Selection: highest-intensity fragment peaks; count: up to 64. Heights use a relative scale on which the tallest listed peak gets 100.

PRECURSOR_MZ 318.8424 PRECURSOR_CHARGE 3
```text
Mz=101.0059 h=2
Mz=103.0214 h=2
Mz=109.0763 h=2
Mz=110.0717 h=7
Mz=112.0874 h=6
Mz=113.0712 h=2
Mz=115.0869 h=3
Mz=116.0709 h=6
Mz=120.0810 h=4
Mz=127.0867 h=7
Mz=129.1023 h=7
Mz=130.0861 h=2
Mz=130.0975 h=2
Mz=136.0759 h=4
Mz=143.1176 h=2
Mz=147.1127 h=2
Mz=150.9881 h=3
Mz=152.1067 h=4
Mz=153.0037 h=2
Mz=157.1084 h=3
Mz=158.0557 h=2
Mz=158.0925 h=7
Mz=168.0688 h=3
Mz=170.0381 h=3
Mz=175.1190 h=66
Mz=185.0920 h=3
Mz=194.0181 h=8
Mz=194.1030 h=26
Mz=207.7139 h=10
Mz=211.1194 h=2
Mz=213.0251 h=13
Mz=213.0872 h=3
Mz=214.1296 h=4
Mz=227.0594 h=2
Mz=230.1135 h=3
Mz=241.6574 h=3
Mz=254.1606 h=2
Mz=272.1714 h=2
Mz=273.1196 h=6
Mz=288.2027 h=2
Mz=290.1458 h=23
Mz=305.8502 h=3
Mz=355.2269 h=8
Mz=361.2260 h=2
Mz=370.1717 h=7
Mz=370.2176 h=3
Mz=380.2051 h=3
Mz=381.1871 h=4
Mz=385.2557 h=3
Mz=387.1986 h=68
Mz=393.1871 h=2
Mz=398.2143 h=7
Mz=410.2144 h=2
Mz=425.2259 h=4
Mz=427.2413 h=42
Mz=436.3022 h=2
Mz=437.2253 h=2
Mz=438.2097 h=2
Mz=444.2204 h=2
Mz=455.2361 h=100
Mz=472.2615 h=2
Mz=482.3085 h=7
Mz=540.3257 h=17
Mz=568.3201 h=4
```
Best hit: [Carbamidomethyl]-RPSGIPDR [0.75]
Precursor neutral mass: 953.505 Da
Identified fragments:
* 112.0874 = Imm-R-NH3
* 157.1084 = y1-H2O+
* 158.0925 = y1-NH3+
* 175.1190 = y1+
* 185.0920 = PS internal
* 194.1030 = y3++
* 213.0872 = PD internal
* 214.1296 = b1+
* 273.1196 = y2-NH3+
* 290.1458 = y2+
* 370.1717 = y3-NH3+
* 370.2176 = a3+
* 380.2051 = b3-H2O+
* 381.1871 = b3-NH3+
* 387.1986 = y3+
* 398.2143 = b3+
* 427.2413 = a4+
* 437.2253 = b4-H2O+
* 438.2097 = b4-NH3+
* 455.2361 = b4+
* 540.3257 = a5+
* 568.3201 = b5+

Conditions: The sample derives from Homo sapiens. The study examines the configurations (dimers versus heterotetramer) and functions of the calprotectin subunits S100A8 and S100A9 in inflammatory bowel disease. Stool from patients with active IBD was used for co-immunoprecipitation with S100A8 or S100A9 antibodies to define their protein interaction partners, and size-exclusion fractions of stool and recombinant proteins were analysed by LC-MS/MS. The sample was digested using trypsin. Measured on Orbitrap Eclipse (HCD).